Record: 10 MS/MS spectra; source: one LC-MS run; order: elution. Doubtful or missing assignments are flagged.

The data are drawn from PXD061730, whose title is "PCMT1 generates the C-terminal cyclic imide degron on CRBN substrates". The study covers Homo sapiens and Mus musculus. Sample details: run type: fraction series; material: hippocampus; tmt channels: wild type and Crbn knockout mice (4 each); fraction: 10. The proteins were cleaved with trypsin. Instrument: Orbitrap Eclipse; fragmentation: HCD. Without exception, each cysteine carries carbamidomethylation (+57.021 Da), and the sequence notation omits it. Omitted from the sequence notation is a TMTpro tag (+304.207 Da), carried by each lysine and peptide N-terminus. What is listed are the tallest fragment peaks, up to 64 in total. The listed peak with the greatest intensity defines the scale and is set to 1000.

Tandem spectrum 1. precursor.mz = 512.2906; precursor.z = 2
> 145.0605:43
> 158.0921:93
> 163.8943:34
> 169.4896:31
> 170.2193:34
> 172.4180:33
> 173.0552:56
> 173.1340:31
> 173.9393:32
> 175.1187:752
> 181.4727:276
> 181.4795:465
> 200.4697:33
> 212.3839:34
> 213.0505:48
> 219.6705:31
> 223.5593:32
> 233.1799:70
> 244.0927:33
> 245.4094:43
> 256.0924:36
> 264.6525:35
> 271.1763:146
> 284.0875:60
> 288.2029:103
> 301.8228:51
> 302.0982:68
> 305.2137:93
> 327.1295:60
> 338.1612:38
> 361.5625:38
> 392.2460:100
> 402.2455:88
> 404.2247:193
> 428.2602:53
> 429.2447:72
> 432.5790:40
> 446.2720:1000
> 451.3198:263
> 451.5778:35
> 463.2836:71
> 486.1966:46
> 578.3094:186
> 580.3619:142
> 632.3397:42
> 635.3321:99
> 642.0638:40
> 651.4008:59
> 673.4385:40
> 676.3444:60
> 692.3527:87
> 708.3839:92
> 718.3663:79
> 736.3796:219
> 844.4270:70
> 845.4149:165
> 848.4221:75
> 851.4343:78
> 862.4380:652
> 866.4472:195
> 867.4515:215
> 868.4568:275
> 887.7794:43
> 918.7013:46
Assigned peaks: 446.2720 -> y4, 175.1187 -> y1, 736.3796 -> b5, 578.3094 -> b3, 271.1763 -> y2-NH3, 288.2029 -> y2, 392.2460 -> b1, 635.3321 -> b4, 305.2137 -> whole tag, 158.0921 -> y1-NH3, 708.3839 -> a5, 718.3663 -> b5-H2O, 429.2447 -> y4-NH3, 428.2602 -> y4-H2O, 632.3397 -> y6, 244.0927 -> int EGG
Rank 1: SEGGTIR [55%] / another sequence or form [45%]
Observed mass: 1022.567 Da

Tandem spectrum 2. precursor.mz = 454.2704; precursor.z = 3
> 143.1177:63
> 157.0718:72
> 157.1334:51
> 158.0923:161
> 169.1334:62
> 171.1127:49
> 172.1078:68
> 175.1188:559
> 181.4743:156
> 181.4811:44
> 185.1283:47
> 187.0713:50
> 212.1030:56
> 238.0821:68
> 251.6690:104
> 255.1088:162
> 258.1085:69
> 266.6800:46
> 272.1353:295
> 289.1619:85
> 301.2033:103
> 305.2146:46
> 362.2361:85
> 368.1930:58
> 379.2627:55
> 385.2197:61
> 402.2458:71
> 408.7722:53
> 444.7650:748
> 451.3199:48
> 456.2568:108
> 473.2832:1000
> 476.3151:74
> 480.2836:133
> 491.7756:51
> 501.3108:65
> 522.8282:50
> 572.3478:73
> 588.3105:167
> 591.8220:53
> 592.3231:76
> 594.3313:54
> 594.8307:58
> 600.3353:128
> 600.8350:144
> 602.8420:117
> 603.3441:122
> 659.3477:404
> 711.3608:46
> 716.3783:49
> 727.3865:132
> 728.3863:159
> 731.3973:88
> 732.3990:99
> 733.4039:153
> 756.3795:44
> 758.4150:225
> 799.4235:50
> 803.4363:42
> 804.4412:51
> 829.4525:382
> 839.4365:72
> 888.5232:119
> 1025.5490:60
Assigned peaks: no ion series assigned
Rank 1: none found
Observed mass: 1359.789 Da

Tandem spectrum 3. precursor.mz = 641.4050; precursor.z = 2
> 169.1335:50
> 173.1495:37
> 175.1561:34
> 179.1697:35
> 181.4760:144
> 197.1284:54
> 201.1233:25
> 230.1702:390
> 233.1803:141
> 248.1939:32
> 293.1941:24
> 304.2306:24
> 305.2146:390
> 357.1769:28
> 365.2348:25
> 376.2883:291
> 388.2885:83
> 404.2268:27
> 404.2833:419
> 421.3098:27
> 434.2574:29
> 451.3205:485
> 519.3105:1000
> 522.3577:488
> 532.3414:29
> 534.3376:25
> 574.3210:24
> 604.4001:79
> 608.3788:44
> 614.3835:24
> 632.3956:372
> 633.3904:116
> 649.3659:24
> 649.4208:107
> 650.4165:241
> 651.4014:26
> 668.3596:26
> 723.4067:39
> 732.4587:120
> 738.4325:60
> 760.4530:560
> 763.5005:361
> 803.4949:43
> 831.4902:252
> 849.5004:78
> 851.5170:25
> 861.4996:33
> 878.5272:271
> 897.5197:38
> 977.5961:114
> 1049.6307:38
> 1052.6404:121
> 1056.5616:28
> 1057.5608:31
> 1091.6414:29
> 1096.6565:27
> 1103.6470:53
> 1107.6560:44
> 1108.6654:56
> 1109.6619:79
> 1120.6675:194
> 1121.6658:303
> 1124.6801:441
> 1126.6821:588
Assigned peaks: no ion series assigned
Rank 1: none found
Observed mass: 1280.795 Da

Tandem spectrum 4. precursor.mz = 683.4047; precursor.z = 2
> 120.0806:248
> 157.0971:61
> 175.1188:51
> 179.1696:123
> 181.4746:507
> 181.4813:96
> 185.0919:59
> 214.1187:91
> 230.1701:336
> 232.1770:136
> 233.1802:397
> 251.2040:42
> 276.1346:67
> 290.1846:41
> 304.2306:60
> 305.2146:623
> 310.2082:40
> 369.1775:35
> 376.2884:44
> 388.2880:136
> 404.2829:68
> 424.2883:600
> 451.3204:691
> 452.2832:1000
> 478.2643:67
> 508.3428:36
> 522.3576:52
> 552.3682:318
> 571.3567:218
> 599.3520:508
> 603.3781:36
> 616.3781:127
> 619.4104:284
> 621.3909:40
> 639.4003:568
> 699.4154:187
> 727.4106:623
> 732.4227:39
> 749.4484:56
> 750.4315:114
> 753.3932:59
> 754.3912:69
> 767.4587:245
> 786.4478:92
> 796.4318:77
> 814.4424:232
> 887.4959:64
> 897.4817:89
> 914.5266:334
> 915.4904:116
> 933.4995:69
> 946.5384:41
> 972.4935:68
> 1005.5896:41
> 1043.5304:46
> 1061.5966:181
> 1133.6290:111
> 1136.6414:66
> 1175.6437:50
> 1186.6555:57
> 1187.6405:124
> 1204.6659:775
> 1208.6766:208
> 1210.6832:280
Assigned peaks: no ion series assigned
Rank 1: none found
Observed mass: 1364.795 Da

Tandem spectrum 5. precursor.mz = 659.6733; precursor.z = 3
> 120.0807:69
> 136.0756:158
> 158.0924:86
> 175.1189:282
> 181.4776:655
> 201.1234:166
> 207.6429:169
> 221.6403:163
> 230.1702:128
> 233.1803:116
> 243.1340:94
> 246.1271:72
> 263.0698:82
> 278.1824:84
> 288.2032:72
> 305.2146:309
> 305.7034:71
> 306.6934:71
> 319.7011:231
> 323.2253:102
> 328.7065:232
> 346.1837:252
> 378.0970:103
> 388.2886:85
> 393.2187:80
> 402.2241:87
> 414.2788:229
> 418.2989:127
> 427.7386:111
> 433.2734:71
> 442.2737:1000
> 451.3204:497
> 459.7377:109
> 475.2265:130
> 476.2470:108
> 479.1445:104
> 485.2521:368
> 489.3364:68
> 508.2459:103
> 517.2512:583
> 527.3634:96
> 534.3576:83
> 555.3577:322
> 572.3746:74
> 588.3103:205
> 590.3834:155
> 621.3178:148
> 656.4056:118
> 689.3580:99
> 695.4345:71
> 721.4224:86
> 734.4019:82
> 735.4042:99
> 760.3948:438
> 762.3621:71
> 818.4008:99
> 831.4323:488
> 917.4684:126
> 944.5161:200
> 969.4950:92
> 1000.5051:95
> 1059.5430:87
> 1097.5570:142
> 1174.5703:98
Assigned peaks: 442.2737 -> b1, 517.2512 -> b6^2, 831.4323 -> y8, 760.3948 -> y7, 555.3577 -> b2, 305.2146 -> whole tag, 175.1189 -> y1, 346.1837 -> y3, 328.7065 -> b3^2, 319.7011 -> b3-H2O^2, 414.2788 -> a1, 588.3103 -> y5, 944.5161 -> y9, 221.6403 -> b1^2, 475.2265 -> y4, 656.4056 -> b3, 459.7377 -> b5^2, 479.1445 -> int TM[Oxidation]DD, 378.0970 -> int M[Oxidation]DD, 508.2459 -> b6-H2O^2, 1174.5703 -> y11, 527.3634 -> a2, 243.1340 -> int LE, 969.4950 -> b6-CH4SO, 1059.5430 -> y10, 402.2241 -> b4^2, 158.0924 -> y1-NH3, 278.1824 -> b2^2, 263.0698 -> int M[Oxidation]D, 393.2187 -> b4-H2O^2
Rank 1: HLTM[Oxidation]DDLATALEGNR [99%]
Molecular formula: C76[13C]7H138N22[15N]2O29S; Mass error: +1.2 ppm; Bonds covered: 12 of 14; Observed mass: 1975.998 Da

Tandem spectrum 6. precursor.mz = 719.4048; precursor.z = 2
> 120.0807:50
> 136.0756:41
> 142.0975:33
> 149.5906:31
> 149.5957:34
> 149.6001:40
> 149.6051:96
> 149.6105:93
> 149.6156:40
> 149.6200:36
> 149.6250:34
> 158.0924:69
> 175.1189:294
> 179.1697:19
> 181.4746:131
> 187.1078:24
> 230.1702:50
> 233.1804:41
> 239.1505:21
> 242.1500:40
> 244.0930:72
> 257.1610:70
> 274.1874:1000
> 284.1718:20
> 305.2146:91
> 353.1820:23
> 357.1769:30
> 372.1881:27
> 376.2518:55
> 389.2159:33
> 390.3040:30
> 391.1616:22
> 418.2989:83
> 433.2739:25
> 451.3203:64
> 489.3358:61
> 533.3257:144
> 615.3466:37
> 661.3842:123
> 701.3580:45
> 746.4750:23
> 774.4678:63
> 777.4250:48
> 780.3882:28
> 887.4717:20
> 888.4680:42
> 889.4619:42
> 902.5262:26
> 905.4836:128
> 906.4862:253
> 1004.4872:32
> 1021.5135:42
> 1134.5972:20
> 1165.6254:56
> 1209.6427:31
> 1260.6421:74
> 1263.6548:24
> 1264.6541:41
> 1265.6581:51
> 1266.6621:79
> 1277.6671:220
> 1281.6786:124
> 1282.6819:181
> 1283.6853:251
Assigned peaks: 274.1874 -> y2, 175.1189 -> y1, 533.3257 -> b2, 905.4836 -> y7, 661.3842 -> b3, 305.2146 -> whole tag, 418.2989 -> b1, 244.0930 -> int DQ, 257.1610 -> y2-NH3, 158.0924 -> y1-NH3, 774.4678 -> b4, 120.0807 -> imm. F, 777.4250 -> y6, 242.1500 -> int QL, 389.2159 -> y3, 390.3040 -> a1, 357.1769 -> int DQL, 372.1881 -> y3-NH3, 902.5262 -> b5, 746.4750 -> a4, 391.1616 -> int QFD, 887.4717 -> y7-H2O
Rank 1: LDQLQFDVR [99%]
Molecular formula: C58[13C]7H105N15[15N]2O19; Mass error: +0.2 ppm; Bonds covered: 8 of 8; Observed mass: 1436.795 Da

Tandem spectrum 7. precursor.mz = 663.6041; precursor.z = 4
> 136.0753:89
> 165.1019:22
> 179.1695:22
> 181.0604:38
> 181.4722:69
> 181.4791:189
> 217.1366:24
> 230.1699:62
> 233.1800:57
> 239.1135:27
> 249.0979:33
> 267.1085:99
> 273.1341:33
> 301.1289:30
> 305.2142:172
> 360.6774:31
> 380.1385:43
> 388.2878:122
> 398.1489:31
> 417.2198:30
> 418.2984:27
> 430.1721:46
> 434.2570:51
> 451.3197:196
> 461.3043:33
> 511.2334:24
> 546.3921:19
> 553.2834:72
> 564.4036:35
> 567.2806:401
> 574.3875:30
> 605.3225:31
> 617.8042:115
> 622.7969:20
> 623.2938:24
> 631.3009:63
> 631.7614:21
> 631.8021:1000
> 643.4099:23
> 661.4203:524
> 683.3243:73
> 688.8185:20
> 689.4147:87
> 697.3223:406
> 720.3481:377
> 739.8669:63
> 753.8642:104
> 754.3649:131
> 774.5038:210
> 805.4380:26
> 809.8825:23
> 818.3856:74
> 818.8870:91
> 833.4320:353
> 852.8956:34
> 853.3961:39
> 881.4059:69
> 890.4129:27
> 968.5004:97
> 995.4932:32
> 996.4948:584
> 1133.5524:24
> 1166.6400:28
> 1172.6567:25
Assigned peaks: no ion series assigned
Rank 1: no confident match
Observed mass: 2650.387 Da

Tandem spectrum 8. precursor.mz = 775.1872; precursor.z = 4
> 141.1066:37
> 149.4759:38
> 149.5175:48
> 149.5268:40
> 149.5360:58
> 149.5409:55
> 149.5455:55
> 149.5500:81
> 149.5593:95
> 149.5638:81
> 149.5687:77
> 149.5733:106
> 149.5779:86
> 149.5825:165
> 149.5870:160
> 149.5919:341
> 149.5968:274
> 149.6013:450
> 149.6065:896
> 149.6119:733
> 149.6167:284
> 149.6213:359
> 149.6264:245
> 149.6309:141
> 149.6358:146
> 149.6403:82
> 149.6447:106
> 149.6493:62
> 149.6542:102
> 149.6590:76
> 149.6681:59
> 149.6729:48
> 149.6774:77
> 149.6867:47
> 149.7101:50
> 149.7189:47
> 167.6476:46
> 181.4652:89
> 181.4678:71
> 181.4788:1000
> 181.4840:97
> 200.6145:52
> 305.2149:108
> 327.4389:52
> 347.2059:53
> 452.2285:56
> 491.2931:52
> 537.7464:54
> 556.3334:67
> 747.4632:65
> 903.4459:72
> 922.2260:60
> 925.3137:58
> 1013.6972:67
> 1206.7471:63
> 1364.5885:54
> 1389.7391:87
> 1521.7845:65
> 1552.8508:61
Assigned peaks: no ion series assigned
Rank 1: unassigned
Observed mass: 3096.720 Da

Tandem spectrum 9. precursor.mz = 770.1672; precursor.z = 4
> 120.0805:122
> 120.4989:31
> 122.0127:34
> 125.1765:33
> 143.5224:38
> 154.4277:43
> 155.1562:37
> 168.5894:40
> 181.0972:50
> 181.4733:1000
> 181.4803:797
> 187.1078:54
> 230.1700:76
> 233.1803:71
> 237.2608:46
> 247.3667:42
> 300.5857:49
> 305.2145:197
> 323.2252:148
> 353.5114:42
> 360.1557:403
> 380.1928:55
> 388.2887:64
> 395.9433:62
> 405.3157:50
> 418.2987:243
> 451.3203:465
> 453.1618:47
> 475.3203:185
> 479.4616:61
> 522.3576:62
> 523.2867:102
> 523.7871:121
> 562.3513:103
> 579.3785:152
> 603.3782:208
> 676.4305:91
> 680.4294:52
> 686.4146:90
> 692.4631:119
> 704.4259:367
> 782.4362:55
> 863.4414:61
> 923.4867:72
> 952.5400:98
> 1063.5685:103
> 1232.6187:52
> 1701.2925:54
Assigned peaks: 451.3203 -> y1, 360.1557 -> int PFD, 704.4259 -> b4, 418.2987 -> b1, 603.3782 -> b3, 305.2145 -> whole tag, 475.3203 -> b2, 579.3785 -> y2, 120.0805 -> imm. F, 692.4631 -> y3, 562.3513 -> y2-NH3, 1063.5685 -> b7, 952.5400 -> y5, 676.4305 -> a4, 686.4146 -> b4-H2O, 380.1928 -> int EHL
Rank 1: LGQTPFDVADEGLVEHLEMLQK [90%]
Molecular formula: C125[13C]14H223N29[15N]4O42S; Mass error: -0.1 ppm; Bonds covered: 9 of 21; Observed mass: 3076.640 Da

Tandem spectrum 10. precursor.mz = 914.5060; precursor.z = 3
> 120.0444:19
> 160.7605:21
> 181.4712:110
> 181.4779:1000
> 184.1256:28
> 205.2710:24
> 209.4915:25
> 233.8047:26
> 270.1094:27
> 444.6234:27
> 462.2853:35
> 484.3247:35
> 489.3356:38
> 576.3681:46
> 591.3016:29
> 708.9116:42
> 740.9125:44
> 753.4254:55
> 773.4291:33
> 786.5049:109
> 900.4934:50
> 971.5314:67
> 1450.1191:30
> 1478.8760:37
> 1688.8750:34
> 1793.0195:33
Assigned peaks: 786.5049 -> b5, 971.5314 -> y9-CH4SO, 753.4254 -> y7-CH4SO, 900.4934 -> y8-CH4SO, 576.3681 -> b3, 740.9125 -> b11^2, 489.3356 -> b2, 462.2853 -> b6^2, 484.3247 -> y4-CH4SO
Rank 1: LASPIHPDVVM[Oxidation]LIAFPGDILM[Oxidation]R [60%] / another sequence or form [40%]
Observed mass: 2740.496 Da